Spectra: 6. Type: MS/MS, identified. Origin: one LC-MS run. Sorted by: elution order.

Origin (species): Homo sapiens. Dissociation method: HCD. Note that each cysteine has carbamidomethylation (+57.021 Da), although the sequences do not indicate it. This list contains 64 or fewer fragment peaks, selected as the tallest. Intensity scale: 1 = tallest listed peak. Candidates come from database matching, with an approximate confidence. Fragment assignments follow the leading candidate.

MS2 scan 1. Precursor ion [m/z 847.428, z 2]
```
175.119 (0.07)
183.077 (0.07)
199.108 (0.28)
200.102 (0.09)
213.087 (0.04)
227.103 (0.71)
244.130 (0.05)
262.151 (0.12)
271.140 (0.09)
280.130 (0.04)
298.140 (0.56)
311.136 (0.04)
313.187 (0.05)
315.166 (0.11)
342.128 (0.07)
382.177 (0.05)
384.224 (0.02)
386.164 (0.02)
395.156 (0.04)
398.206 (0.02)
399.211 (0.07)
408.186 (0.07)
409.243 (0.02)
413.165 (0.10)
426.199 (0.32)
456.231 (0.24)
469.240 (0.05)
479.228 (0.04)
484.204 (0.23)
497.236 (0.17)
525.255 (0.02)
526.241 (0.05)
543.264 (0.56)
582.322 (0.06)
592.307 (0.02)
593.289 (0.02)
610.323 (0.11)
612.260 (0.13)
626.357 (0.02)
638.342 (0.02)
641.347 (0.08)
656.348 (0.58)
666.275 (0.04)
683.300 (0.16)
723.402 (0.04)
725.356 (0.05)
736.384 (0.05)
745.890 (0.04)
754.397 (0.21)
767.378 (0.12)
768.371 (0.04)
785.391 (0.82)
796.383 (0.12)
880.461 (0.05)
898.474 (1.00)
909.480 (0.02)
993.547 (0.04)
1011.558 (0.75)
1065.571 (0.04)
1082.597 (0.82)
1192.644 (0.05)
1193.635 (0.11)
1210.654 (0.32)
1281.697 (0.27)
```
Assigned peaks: y1 +R at 175.119, y2 +S at 262.151, y3 +H at 399.211, y4 +G at 456.231, y5 +S at 543.264, y6 +I at 656.348, y7 +E at 785.391, y8 +L at 898.474, y9 +L at 1011.558, y10 +A at 1082.597, y11 +Q at 1210.654, y12 +A at 1281.697, y12^2 at 641.347, y14^2 +PE at 754.397, b4 at 413.165, b5 +A at 484.204, b6 +Q at 612.260, b7 +A at 683.300, b8 +L at 796.383, y5-18 at 525.255, y5-17 at 526.241, y6-18 at 638.342, y7-18 at 767.378, y7-17 at 768.371, y8-18 at 880.461, y9-18 at 993.547, y10-17 at 1065.571, y11-18 at 1192.644, y11-17 at 1193.635, y14-17^2 at 745.890, b4-18 at 395.156, b7-17 at 666.275, int. PE-28 at 199.108, int. AQ at 200.102, int. DP at 213.087, int. PE at 227.103, int. AQA at 271.140, int. PEA-18 at 280.130, int. PEA at 298.140, int. QAL at 313.187, int. DPE at 342.128, int. AQAL at 384.224, int. PEAQ at 426.199, int. PEAQA at 497.236, int. PEAQAL at 610.323
Peptide matches:
1. ADPEAQALLEISGHSR (confident)
Modifications: none
Residues the ladder does not order: A1-D2, P3-E4

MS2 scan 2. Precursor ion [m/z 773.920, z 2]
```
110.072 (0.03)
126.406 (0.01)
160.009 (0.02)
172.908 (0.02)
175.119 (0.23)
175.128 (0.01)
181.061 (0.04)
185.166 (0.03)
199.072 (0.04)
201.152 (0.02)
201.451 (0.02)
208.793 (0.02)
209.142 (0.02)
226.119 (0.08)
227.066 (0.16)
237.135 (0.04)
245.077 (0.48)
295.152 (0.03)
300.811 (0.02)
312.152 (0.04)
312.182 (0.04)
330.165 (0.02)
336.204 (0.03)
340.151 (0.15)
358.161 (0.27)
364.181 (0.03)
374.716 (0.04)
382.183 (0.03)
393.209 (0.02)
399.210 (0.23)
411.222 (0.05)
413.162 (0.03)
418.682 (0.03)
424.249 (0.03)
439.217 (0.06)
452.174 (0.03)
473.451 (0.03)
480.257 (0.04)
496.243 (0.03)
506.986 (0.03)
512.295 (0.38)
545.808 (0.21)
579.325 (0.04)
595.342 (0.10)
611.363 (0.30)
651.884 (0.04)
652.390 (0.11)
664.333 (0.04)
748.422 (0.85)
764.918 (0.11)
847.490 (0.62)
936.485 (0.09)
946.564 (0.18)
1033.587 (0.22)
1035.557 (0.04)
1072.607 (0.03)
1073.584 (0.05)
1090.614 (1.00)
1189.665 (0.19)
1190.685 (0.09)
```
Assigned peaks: y1 +R at 175.119, y2 +H at 312.182, y3 +S at 399.210, y4 +L at 512.295, y5 +V at 611.363, y6 +H at 748.422, y7 +V at 847.490, y7^2 at 424.249, y8 +V at 946.564, y9 +S at 1033.587, y10 +G at 1090.614, y10^2 at 545.808, y11 +V at 1189.665, y11^2 at 595.342, y12^2 +L at 651.884, b2 +ED at 245.077, b3 +L at 358.161, b9 at 936.485, b10 +V at 1035.557, y2-17 at 295.152, y3-17 at 382.183, y10-18 at 1072.607, y10-17 at 1073.584, b2-18 at 227.066, b3-18 at 340.151, b4-18 at 439.217, b5-18 at 496.243, a3 at 330.165, parent-18^2 at 764.918, int. VH-28 at 209.142, int. VH at 237.135, int. VVH at 336.204, immonium H at 110.072
Peptide matches:
1. EDLVGSVVHVLSHR (confident)
Modifications: none
Residues the ladder does not order: E1-D2

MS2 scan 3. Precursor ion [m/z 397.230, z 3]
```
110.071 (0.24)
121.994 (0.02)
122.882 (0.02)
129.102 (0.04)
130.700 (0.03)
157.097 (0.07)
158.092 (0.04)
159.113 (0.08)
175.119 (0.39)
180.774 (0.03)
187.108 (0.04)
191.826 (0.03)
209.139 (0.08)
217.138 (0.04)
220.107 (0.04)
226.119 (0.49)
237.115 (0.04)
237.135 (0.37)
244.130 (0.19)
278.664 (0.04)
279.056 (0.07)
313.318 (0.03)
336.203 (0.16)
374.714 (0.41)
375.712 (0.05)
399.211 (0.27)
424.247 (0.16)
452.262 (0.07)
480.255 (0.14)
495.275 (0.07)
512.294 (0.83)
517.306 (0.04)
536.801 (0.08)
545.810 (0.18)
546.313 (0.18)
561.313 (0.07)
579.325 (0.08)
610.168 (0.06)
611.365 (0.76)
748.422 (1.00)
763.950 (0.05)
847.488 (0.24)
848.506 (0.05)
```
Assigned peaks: y1 +R at 175.119, y3 +SH at 399.211, y4 +L at 512.294, y5 +V at 611.365, y6 +H at 748.422, y6^2 at 374.714, y7 +V at 847.488, y7^2 at 424.247, y10^2 +GSV at 545.810, b2 +VG at 157.097, b3 +S at 244.130, b6 +VVH at 579.325, y1-17 at 158.092, y10-18^2 at 536.801, b3-18 at 226.119, b6-18 at 561.313, a2 at 129.102, int. SV-28 at 159.113, int. SV at 187.108, int. VH-28 at 209.139, int. VH at 237.135, int. VVH at 336.203, immonium H at 110.071, y10^2 isotope at 546.313
Peptide matches:
1. VGSVVHVLSHR (confident)
Modifications: none
Residues the ladder does not order: S9-H10

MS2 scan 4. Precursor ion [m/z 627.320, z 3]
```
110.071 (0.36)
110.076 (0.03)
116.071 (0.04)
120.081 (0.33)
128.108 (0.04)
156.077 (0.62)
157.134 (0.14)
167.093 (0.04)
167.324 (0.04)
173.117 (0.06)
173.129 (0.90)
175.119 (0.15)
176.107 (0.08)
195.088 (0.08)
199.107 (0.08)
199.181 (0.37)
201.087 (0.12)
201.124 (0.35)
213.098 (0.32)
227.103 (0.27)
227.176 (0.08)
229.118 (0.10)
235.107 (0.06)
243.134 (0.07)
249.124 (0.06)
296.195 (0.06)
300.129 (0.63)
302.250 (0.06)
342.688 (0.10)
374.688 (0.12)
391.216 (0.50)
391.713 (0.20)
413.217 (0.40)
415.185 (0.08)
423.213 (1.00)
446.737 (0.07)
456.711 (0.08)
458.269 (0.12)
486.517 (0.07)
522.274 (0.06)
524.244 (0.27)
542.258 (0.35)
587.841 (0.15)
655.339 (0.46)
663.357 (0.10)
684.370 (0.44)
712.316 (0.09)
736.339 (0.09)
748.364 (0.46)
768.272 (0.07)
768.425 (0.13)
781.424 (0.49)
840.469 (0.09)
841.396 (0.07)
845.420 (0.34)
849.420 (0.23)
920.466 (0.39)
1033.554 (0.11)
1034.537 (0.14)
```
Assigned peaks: y1 +H at 156.077, y2 +G at 213.098, y3 +S at 300.129, y4 +I at 413.217, y5 +E at 542.258, y6 +L at 655.339, y7 +L at 768.425, b2 +SI at 201.124, b8 at 841.396, y2-18 at 195.088, y5-18 at 524.244, b3-18 at 296.195, a2 at 173.129, int. LDAD at 415.185, immonium H at 110.071
Peptide matches:
1. SILDADPEAQALLEISGH selected as M+1 (probable)
Modifications: none
Residues the ladder does not order: S1-I2, L3-E8, A9-A11

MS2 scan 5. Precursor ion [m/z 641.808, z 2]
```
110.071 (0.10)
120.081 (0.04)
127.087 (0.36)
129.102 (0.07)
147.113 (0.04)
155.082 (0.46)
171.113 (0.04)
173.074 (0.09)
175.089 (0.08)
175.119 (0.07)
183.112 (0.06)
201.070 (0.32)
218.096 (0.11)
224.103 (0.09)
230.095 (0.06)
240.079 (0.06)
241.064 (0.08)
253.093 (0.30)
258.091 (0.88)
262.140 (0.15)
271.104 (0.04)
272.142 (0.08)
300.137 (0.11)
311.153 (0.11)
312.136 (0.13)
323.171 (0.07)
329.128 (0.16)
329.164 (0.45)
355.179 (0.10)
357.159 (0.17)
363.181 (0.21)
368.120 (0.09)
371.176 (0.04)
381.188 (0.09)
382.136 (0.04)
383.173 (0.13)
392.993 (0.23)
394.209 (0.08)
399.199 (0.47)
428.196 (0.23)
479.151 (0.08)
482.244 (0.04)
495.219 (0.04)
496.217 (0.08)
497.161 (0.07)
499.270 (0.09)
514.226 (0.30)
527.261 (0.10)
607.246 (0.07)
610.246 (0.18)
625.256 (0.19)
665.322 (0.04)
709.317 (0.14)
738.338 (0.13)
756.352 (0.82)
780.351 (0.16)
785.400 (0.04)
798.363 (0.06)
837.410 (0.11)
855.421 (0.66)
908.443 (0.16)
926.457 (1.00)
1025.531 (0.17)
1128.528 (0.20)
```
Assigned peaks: y1 +K at 147.113, y2 +D at 262.140, y3 +H at 399.199, y4 +D at 514.226, y6 +LE at 756.352, y7 +V at 855.421, y8 +A at 926.457, y9 +V at 1025.531, b2 +PC at 258.091, b3 +V at 357.159, b4 +A at 428.196, b5 +V at 527.261, y1-18 at 129.102, y3-18 at 381.188, y4-18 at 496.217, y5-18 at 625.256, y6-18 at 738.338, y7-18 at 837.410, y8-18 at 908.443, b2-18 at 240.079, a2 at 230.095, a3 at 329.164, a5 at 499.270, int. VA at 171.113, int. DH at 253.093, int. DHD at 368.120, int. EDH at 382.136, int. LEDH at 495.219, int. EDHD at 497.161, immonium H at 110.071
Peptide matches:
1. PCVAVLEDHDK (confident)
Modifications: only the fixed ones
Residues the ladder does not order: P1-C2, L6-E7

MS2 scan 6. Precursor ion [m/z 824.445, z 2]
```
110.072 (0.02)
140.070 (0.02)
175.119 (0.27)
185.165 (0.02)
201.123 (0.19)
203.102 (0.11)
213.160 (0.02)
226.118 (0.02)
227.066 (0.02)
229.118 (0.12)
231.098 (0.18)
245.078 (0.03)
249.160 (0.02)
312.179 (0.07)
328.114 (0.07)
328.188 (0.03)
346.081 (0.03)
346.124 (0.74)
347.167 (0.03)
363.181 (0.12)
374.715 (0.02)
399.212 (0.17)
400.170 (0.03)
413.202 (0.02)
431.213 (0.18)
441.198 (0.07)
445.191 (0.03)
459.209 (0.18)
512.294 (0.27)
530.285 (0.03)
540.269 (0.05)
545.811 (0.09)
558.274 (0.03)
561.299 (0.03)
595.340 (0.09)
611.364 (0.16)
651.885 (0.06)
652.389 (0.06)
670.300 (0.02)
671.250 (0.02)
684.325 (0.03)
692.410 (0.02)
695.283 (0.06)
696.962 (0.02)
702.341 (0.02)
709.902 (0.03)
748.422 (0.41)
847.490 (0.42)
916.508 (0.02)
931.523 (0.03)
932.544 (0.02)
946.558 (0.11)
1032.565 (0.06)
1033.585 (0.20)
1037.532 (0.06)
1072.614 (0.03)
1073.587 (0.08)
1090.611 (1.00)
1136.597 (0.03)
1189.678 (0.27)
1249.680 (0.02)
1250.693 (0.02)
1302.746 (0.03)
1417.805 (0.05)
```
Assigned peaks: y1 +R at 175.119, y2 +H at 312.179, y3 +S at 399.212, y4 +L at 512.294, y5 +V at 611.364, y6 +H at 748.422, y7 +V at 847.490, y8 +V at 946.558, y9 +S at 1033.585, y10 +G at 1090.611, y10^2 at 545.811, y11 +V at 1189.678, y11^2 at 595.340, y12^2 +L at 651.885, y13 +D at 1417.805, b2 +TE at 231.098, b3 +D at 346.124, b4 +L at 459.209, b5 +V at 558.274, b10 at 1037.532, b11 +V at 1136.597, b12 +L at 1249.680, y10-18 at 1072.614, y10-17 at 1073.587, b3-18 at 328.114, b4-18 at 441.198, b5-18 at 540.269, b7-18 at 684.325, a2 at 203.102, a4 at 431.213, a5 at 530.285, int. LV-28 at 185.165, int. LS at 201.123, int. LV at 213.160, int. ED-18 at 227.066, int. DL at 229.118, int. ED at 245.078, int. DLV at 328.188, immonium H at 110.072, y12^2 isotope at 652.389, b12 isotope at 1250.693
Peptide matches:
1. TEDLVGSVVHVLSHR (confident)
Modifications: none
Residues the ladder does not order: T1-E2